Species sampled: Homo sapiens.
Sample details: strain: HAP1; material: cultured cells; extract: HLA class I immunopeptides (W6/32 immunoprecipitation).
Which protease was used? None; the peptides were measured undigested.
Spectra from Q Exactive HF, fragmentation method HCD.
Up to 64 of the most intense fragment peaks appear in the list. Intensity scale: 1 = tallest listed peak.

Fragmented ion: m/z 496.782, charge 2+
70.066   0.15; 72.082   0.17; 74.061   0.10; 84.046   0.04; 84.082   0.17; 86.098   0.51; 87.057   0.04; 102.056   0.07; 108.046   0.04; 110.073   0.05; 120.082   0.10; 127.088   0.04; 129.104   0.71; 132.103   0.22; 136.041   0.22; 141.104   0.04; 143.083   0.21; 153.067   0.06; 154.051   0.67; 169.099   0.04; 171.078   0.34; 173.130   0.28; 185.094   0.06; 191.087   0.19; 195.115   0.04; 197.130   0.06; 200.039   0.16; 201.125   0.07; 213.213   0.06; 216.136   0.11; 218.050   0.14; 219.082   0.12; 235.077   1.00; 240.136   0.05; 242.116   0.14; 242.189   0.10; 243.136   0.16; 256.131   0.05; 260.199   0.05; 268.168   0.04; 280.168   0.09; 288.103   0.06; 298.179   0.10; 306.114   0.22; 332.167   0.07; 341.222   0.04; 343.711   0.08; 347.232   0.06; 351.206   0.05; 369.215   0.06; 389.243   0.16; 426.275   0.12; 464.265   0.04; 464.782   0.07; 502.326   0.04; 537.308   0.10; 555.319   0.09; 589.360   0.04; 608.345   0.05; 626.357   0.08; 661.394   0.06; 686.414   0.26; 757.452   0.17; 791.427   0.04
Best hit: M[Oxidation]AINSISKL
Probability correct: 99%
Modified residues: oxidation on M1 | Monoisotopic mass: 991.5372 Da | Explained intensity: 21% | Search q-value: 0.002 | Protein: Tubulin polyglutamylase complex subunit 2 (TPGS2, Q68CL5) | Organism: Homo sapiens | Measured neutral mass: 991.549 Da | Stretches of unproven order: M1-A2, N4-I6
Peak identities:
| m/z | ion |
|---|---|
| 84.082 | immonium K-NH3 |
| 86.098 | immonium L/I |
| 87.057 | immonium N |
| 132.103 | y1 |
| 191.087 | a2 |
| 219.082 | b2 |
| 242.189 | y2-H2O |
| 260.199 | y2 |
| 268.168 | b3-CH4SO |
| 332.167 | b3 |
| 347.232 | y3 |
| 464.782 | prec-CH4SO++ |
| 661.394 | y6 |
| 757.452 | y7-NH3 |
Probable co-eluting peptide: SM[Oxidation]APSLKEL (2+), giving b2 235.077, b3 306.114, y3 389.243, y4 502.326, y5 589.360, y6 686.414